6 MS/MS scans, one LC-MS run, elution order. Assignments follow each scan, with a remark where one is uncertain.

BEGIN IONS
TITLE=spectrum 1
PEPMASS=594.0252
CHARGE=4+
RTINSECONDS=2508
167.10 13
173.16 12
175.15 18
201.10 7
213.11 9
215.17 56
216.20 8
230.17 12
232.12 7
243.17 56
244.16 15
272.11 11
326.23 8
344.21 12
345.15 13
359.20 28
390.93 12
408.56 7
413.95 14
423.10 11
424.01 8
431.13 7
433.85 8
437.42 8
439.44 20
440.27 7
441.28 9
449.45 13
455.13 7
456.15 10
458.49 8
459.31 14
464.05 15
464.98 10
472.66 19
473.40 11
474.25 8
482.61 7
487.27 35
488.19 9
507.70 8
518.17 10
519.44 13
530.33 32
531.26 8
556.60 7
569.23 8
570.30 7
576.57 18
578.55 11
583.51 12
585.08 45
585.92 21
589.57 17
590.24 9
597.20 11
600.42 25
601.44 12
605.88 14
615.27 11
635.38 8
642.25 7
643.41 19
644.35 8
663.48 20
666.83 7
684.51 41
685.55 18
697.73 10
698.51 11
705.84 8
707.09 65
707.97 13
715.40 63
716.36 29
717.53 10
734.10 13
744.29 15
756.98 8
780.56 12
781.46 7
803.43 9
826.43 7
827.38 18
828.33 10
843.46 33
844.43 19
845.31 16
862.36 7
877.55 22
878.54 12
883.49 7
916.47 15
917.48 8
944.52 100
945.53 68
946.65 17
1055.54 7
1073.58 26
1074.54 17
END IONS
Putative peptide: QM[Oxidation]EKDETVSDC[Nethylmaleimide]SPHIANIGR isolated at M+2
Match confidence: 99%
Also possible: none in contention
Elemental formula: C96H155N29O37S2
Share of listed intensity explained: 16%
Bond coverage: 10 of 19
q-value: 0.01
Measured neutral mass: 2372.072 Da (M+2 peak)
Stretches of unproven order: Q1-D5, E6-D10, C11-S12
Fragment annotation: y1 = 175.15 | y2-NH3 = 215.17 | y2 = 232.12 | y3 = 345.15 | y7^2 = 390.93 | y4-H2O = 441.28 | y4 = 459.31 | y5 = 530.33 | y5 isotope = 531.26 | b10^2 = 590.24 | y6 = 643.41 | y6 isotope = 644.35 | y7 = 780.56 | y7 isotope = 781.46 | y15^2 = 862.36 | y8 = 877.55 | y8 isotope = 878.54

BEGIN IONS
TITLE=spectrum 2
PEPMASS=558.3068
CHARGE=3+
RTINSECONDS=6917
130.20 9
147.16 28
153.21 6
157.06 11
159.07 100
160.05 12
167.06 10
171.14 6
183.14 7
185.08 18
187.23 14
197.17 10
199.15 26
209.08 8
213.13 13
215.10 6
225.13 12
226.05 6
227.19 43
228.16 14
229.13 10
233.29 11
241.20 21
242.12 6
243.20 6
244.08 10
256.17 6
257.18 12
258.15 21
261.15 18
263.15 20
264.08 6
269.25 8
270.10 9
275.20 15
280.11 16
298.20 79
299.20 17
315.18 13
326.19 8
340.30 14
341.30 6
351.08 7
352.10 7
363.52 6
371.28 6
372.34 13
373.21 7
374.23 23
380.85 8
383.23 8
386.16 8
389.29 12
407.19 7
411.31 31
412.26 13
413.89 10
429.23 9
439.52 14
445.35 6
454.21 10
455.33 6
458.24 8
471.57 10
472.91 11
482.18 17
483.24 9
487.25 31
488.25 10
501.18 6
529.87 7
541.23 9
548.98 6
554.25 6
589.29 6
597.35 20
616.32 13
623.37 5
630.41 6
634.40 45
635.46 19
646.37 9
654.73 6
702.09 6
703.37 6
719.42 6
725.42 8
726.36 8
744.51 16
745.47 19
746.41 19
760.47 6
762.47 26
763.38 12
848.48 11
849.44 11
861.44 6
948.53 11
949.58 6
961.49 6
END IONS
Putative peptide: [Acetyl]-LAALADQWQFLVQK
Match confidence: 85%
Also possible: another sequence or form (15%)
Elemental formula: C79H121N19O21
Share of listed intensity explained: 45%
Bond coverage: 11 of 13
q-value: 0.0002
Measured neutral mass: 1671.899 Da
Stretches of unproven order: L1-A2, A5-D6
Fragment annotation: y1 = 147.16 | Imm-W = 159.07 | a2 = 199.15 | b2 = 227.19 | y2-H2O = 257.18 | y2-NH3 = 258.15 | y2 = 275.20 | b3 = 298.20 | y3 = 374.23 | b4 = 411.31 | y4 = 487.25 | y4 isotope = 488.25 | b6 = 597.35 | y5 = 634.40 | y5 isotope = 635.46 | b7 = 725.42 | y6-H2O = 744.51 | y6-NH3 = 745.47 | y6 = 762.47 | y6 isotope = 763.38 | y7 = 948.53 | y7 isotope = 949.58

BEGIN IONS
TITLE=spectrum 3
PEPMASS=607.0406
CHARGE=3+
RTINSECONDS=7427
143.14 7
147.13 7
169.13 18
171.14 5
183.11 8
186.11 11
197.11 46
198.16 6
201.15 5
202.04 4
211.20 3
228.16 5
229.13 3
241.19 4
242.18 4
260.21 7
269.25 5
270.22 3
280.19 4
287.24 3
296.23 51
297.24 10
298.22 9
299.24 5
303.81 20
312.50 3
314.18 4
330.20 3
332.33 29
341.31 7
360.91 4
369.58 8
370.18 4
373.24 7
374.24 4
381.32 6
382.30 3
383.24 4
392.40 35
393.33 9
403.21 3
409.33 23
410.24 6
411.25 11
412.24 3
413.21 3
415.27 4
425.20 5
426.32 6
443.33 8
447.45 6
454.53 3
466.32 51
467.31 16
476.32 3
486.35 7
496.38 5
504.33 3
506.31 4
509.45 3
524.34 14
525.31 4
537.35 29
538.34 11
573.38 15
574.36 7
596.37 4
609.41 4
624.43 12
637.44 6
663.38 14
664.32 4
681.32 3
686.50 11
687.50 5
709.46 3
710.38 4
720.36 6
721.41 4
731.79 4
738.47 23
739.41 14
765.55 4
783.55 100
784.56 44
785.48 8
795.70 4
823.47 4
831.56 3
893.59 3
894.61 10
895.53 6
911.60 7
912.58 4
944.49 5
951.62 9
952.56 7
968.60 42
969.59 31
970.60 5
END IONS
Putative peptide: [Delta:H(2)C(2)]-VAVLGASGGIGQPLSLLLK
Match confidence: 90%
Also possible: none in contention
Share of listed intensity explained: 65%
Bond coverage: 17 of 18
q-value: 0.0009
Measured neutral mass: 1818.100 Da
Stretches of unproven order: V1-A2
Fragment annotation: y1 = 147.13 | a2 = 169.13 | b2 = 197.11 | y2 = 260.21 | b3 = 296.23 | y3 = 373.24 | y7^2 = 392.40 | b4 = 409.33 | b4 isotope = 410.24 | b5 = 466.32 | b5 isotope = 467.31 | y4 = 486.35 | b6 = 537.35 | b6 isotope = 538.34 | y5 = 573.38 | y5 isotope = 574.36 | b7 = 624.43 | b8-H2O = 663.38 | b8-H2O isotope = 664.32 | b8 = 681.32 | y6 = 686.50 | y6 isotope = 687.50 | b9 = 738.47 | b9 isotope = 739.41 | y7-H2O = 765.55 | y7 = 783.55 | y7 isotope = 784.56 | y8-H2O = 893.59 | y8-NH3 = 894.61 | y8-NH3 isotope = 895.53 | y8 = 911.60 | y8 isotope = 912.58 | y9-NH3 = 951.62 | y9 = 968.60 | y9 isotope = 969.59

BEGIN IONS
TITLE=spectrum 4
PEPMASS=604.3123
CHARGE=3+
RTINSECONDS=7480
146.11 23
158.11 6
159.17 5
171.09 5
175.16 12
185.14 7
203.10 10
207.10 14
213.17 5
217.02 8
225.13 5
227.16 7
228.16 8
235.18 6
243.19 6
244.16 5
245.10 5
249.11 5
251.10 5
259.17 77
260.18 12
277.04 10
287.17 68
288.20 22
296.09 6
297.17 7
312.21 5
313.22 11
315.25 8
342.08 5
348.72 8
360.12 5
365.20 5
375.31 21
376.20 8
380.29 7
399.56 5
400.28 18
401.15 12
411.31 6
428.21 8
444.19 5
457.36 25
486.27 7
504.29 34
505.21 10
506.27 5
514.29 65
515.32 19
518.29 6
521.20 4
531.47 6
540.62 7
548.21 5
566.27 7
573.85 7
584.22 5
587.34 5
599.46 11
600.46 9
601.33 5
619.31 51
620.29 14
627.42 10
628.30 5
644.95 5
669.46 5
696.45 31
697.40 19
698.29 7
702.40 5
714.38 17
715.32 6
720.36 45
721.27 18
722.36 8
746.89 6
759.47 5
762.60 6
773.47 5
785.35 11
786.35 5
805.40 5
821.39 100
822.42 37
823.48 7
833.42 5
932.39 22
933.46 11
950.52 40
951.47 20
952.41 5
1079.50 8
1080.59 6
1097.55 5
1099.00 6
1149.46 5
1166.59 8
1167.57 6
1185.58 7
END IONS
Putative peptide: [Delta:H(2)C(2)]-LFIGGLSFETTDESLR
Match confidence: 90%
Also possible: none in contention
Share of listed intensity explained: 64%
Bond coverage: 14 of 15
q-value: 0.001
Measured neutral mass: 1809.915 Da
Stretches of unproven order: L1-F2
Fragment annotation: y1-NH3 = 158.11 | y1 = 175.16 | a2 = 259.17 | b2 = 287.17 | y2 = 288.20 | y3 = 375.31 | b3 = 400.28 | b4 = 457.36 | y4 = 504.29 | y4 isotope = 505.21 | b5 = 514.29 | b5 isotope = 515.32 | y5 = 619.31 | y5 isotope = 620.29 | b6 = 627.42 | b6 isotope = 628.30 | b7-H2O = 696.45 | b7-H2O isotope = 697.40 | b7 = 714.38 | b7 isotope = 715.32 | y6 = 720.36 | y6 isotope = 721.27 | y7 = 821.39 | y7 isotope = 822.42 | y8-H2O = 932.39 | y8-H2O isotope = 933.46 | y8 = 950.52 | y8 isotope = 951.47 | y9-H2O = 1079.50 | y9-H2O isotope = 1080.59 | y9 = 1097.55

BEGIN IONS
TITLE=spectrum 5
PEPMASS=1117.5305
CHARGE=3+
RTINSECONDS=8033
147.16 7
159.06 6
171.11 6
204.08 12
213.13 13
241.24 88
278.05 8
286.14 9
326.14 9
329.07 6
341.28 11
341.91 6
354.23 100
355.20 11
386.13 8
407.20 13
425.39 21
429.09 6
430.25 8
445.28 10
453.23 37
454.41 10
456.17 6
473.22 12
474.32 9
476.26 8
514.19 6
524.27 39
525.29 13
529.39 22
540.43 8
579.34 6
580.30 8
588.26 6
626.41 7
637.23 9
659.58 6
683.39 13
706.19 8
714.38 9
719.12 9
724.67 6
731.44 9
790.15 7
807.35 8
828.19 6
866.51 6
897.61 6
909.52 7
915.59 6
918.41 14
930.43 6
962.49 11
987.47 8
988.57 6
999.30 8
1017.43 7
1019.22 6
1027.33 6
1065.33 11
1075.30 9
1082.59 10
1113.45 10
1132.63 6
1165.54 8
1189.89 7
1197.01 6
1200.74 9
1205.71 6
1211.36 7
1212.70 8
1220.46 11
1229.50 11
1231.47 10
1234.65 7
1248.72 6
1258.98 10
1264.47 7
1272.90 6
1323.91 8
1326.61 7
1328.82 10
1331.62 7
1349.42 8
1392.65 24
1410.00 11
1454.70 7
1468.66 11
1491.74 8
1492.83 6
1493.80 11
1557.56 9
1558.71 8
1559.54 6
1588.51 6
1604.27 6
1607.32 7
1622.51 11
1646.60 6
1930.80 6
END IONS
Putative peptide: [Delta:H(2)C(2)]-VDIVAINDPFIDLNYMVYM[Oxidation]FQYDSTHGK
Match confidence: 90%
Also possible: none in contention
Share of listed intensity explained: 48%
Bond coverage: 16 of 27
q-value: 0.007
Measured neutral mass: 3349.570 Da
Stretches of unproven order: V1-D2, N7-D8, P9-Y15, F20-Q21, Y22-D23, S24-T25
Fragment annotation: y1 = 147.16 | y3^2 = 171.11 | y2 = 204.08 | a2 = 213.13 | b2 = 241.24 | a3 = 326.14 | y3 = 341.28 | b3 = 354.23 | b3 isotope = 355.20 | b4 = 453.23 | b4 isotope = 454.41 | b5 = 524.27 | b5 isotope = 525.29 | y5 = 529.39 | y6-H2O = 626.41 | b6 = 637.23 | y7 = 807.35 | b8 = 866.51 | y8-NH3 = 918.41 | b16^2 = 930.43 | y9-NH3 = 1065.33 | y9 = 1082.59 | b11-H2O = 1205.71 | y10 = 1229.50 | b21^2 = 1272.90 | y11 = 1392.65 | y12 = 1491.74 | y12 isotope = 1492.83 | y27-H2O^2 = 1604.27 | y13 = 1622.51

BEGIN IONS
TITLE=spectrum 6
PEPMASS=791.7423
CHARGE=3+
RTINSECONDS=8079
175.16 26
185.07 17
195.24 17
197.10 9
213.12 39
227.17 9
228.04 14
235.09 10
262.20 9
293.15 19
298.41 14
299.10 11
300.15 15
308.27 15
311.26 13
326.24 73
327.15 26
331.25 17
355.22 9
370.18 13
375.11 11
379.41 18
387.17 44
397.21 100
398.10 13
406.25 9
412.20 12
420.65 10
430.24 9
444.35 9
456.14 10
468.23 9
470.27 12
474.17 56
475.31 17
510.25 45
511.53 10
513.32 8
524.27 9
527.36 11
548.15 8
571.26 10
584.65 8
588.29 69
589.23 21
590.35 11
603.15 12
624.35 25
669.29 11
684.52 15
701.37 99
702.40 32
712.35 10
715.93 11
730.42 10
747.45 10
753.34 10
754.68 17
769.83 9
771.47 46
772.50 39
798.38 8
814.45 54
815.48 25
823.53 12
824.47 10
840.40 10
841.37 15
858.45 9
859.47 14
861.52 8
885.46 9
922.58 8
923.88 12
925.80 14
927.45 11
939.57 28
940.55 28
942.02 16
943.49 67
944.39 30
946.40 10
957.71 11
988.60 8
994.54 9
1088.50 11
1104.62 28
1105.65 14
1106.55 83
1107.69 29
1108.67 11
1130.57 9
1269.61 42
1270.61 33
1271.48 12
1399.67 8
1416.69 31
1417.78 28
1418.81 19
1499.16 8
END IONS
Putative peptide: [Acetyl]-LGLALNFSVFYYEILNSPDR
Match confidence: 55%
Also possible: another sequence or form (45%)
Measured neutral mass: 2372.205 Da
Fragment annotation: y1 = 175.16 | b2 = 213.12 | b3 = 326.24 | y3-NH3 = 370.18 | y3 = 387.17 | b4 = 397.21 | b4 isotope = 398.10 | y4 = 474.17 | y4 isotope = 475.31 | b5 = 510.25 | y5-NH3 = 571.26 | y5 = 588.29 | y5 isotope = 589.23 | b6 = 624.35 | y6 = 701.37 | y6 isotope = 702.40 | b12^2 = 715.93 | b7 = 771.47 | y7 = 814.45 | y7 isotope = 815.48 | b8 = 858.45 | b9-H2O = 939.57 | b9-NH3 = 940.55 | y8 = 943.49 | y8 isotope = 944.39 | y9-H2O = 1088.50 | b10 = 1104.62 | b10 isotope = 1105.65 | y9 = 1106.55 | y9 isotope = 1107.69 | y10 = 1269.61 | y10 isotope = 1270.61 | y11-NH3 = 1399.67 | y11 = 1416.69 | y11 isotope = 1417.78

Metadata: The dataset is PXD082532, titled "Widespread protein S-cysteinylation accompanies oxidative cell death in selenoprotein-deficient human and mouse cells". The study's record names Homo sapiens and Mus musculus. The study asks whether disrupting selenocysteine metabolism upstream of GPX4 drives oxidative cell death, measuring protein S-cysteinylation. PSTK-knockout human HT-1080 cells and Txnrd1-knockout mouse Pfa1 cells were treated with or without buthionine sulfoximine to deplete glutathione, in the presence of liproxstatin-1, and cysteinylated, NEM-capped and unmodified cysteines were quantified in the same run. Conditions of this sample: extract: in-gel tryptic digest. Digestion was done with trypsin. Spectra were acquired by HCD fragmentation; the instrument was Orbitrap Fusion Lumos. The fragment scans are low resolution (about ±0.5 m/z).